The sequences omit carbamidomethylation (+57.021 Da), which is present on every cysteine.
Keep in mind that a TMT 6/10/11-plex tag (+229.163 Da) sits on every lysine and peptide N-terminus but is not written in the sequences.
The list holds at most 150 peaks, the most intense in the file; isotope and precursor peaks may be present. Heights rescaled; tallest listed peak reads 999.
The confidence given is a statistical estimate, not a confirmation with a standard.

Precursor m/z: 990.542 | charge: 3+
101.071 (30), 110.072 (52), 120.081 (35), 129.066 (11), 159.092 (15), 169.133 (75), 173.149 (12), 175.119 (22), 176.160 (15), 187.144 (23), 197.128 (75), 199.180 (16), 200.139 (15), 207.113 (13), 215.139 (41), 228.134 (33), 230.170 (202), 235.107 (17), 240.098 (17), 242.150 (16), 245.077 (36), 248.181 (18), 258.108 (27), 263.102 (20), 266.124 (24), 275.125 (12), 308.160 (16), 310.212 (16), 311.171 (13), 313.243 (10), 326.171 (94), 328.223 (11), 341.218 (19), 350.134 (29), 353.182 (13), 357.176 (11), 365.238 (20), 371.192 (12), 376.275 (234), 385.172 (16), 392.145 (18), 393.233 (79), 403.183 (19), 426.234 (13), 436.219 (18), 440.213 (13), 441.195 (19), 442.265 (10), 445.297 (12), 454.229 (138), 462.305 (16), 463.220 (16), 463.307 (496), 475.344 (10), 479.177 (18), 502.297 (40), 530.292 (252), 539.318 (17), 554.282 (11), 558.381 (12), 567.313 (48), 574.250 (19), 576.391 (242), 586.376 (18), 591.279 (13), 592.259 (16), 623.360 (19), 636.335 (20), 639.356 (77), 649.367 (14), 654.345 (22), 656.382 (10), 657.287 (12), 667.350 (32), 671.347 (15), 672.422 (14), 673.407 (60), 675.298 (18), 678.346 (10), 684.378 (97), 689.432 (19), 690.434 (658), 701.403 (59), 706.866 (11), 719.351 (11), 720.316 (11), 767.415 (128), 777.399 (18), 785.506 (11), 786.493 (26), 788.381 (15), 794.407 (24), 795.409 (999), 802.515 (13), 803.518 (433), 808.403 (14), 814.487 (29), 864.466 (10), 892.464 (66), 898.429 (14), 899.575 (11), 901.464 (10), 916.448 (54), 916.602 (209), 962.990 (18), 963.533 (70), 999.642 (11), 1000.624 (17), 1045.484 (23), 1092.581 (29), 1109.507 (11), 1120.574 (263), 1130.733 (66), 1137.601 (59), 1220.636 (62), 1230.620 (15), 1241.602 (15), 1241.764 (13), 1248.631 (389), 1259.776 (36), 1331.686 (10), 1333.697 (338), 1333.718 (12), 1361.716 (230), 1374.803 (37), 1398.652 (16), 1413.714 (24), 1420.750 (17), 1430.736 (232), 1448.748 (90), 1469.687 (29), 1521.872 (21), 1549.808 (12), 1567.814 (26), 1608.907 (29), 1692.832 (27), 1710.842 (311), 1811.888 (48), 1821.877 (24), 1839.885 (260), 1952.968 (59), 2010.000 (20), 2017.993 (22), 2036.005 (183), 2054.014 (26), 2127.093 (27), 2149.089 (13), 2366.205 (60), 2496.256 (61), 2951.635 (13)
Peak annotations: 376.275 (y1 +K), 463.307 (y2 +S), 576.391 (y3 +L), 690.434 (y4 +N), 803.518 (y5 +I), 916.602 (y6 +L), 1130.733 (y8 +LT), 1259.776 (y9 +E), 1374.803 (y10 +D), 1521.872 (y11 +F), 1608.907 (y12 +S), 393.233 (b1 +Y), 530.292 (b2 +H), 667.350 (b3 +H), 795.409 (b4 +Q), 892.464 (b5 +P), 1120.574 (b7 +VE), 1248.631 (b8 +Q), 1361.716 (b9 +L), 1448.748 (b10 +S), 1710.842 (b12 +FD), 1839.885 (b13 +E), 1952.968 (b14 +L), 2054.014 (b15 +T), 445.297 (y2-H2O), 558.381 (y3-H2O), 672.422 (y4-H2O), 673.407 (y4-NH3), 785.506 (y5-H2O), 786.493 (y5-NH3), 899.575 (y6-NH3), 999.642 (y7-H2O), 1000.624 (y7-NH3), 1241.764 (y9-H2O), 777.399 (b4-H2O), 1230.620 (b8-H2O), 1430.736 (b10-H2O), 1692.832 (b12-H2O), 1821.877 (b13-H2O), 2036.005 (b15-H2O), 2149.089 (b16-H2O), 365.238 (a1), 502.297 (a2), 639.356 (a3), 767.415 (a4), 864.466 (a5), 1092.581 (a7), 1220.636 (a8), 1333.718 (a9), 1420.750 (a10), 1811.888 (a13), 169.133 (int PV-CO), 187.144 (int LT-CO), 197.128 (int PV), 200.139 (int IN-CO), 207.113 (int SF-CO), 215.139 (int LT), 228.134 (int IN), 235.107 (int SF), 240.098 (int EQ-H2O), 242.150 (int QL), 245.077 (int DE), 258.108 (int EQ), 263.102 (int FD), 266.124 (int HQ), 275.125 (int HH), 308.160 (int PVE-H2O), 310.212 (int LTL-H2O), 326.171 (int PVE), 328.223 (int LTL), 341.218 (int LIN), 350.134 (int SFD), 353.182 (int EQL-H2O), 357.176 (int VEQ), 371.192 (int EQL), 392.145 (int FDE), 403.183 (int HHQ), 442.265 (int TLIN), 454.229 (int QPVE), 463.220 (int LSFD), 479.177 (int SFDE), 567.313 (int PVEQL), 654.345 (int PVEQLS), 101.071 (imm Q), 110.072 (imm H), 120.081 (imm F), 230.170 (whole tag)
Proposed peptide: YHHQPVEQLSFDELTLINLSK (confidence 99%)
Modified residues: only the fixed ones; Chemical formula: C130[13C]8H215N31[15N]2O39; Matched intensity: 82%; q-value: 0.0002; Protein match: Response regulator SaeR (saeR, Q99VR7); Stretches of unproven order: V6-E7

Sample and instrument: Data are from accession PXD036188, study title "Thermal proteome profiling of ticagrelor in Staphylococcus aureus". The sample is from Staphylococcus aureus. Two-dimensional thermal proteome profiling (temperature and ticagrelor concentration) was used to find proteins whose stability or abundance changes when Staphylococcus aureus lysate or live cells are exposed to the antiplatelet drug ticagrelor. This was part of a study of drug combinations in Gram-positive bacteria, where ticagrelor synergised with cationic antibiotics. The sample: tmt mix: ticagrelor doses and temperatures (2D thermal proteome profiling). Cleaved with trypsin. The instrument in this experiment was Q Exactive.